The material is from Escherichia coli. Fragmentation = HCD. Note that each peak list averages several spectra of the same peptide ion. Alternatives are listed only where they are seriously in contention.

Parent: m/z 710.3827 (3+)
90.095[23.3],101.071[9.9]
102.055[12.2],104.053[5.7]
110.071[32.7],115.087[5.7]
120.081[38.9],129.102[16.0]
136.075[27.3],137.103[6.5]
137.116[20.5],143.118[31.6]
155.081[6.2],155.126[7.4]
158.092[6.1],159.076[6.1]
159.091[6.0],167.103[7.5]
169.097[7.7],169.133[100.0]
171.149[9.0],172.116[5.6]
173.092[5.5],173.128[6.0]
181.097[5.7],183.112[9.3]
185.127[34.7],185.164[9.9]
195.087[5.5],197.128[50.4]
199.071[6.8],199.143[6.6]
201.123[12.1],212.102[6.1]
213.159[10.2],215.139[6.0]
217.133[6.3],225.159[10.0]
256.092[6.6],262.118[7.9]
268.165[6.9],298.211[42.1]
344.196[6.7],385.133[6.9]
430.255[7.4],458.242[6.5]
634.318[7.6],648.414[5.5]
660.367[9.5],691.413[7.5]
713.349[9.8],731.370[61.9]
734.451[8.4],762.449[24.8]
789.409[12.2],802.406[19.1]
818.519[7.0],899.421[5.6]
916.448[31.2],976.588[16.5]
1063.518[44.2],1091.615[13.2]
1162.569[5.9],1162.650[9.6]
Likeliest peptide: VAVVLGESEVAN[+0.9840]GTAVVK[+0.9840]DLR[+0.9840] (possible)
Assignments:
102.055	E immonium
143.118	a2
158.092	y1-H2O
159.076	y1-NH3
731.370	y14++